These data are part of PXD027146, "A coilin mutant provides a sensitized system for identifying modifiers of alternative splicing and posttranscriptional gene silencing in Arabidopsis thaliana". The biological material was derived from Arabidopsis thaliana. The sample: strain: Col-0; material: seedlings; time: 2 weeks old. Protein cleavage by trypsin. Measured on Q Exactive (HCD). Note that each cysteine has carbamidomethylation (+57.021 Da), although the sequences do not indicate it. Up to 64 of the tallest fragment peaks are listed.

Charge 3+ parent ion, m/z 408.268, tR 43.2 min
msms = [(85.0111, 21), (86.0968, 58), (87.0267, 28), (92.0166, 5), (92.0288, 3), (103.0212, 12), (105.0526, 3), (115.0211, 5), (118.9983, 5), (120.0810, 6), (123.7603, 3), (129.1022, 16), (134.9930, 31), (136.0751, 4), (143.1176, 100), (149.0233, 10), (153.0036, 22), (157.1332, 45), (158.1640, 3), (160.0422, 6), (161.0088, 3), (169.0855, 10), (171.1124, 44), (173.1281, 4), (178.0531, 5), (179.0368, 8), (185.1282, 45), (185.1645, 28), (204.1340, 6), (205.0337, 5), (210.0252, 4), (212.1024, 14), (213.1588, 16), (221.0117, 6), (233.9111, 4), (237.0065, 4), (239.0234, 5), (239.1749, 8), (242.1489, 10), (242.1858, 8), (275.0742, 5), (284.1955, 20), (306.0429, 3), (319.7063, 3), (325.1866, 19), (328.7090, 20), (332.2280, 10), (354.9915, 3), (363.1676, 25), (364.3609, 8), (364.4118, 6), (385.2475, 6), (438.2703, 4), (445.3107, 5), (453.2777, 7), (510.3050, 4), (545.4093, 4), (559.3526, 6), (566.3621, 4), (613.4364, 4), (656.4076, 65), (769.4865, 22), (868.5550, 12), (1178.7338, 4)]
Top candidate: AVALVLPNLKGK
Confidence in the match: high
Modified residues: none; Molecular formula: C57H103N15O14; Order not shown by the fragments: A1-V2, G11-K12
Peak annotations: 86.0968 = imm(L/I) | 129.1022 = y_1-H2O | 143.1176 = a_2 | 157.1332 = internal AL-CO | 171.1124 = b_2 | 185.1282 = internal AL | 185.1645 = internal LV-CO | 204.1340 = y_2 | 212.1024 = internal PN | 213.1588 = internal LV | 242.1489 = b_3 | 242.1858 = internal LK | 284.1955 = internal VAL | 325.1866 = internal LPN | 328.7090 = y_6^2+ | 332.2280 = y_3 | 385.2475 = y_7^2+ | 438.2703 = internal LPNL | 445.3107 = y_4 | 453.2777 = internal PNLK | 510.3050 = internal PNLKG | 559.3526 = y_5 | 656.4076 = y_6 | 769.4865 = y_7 | 868.5550 = y_8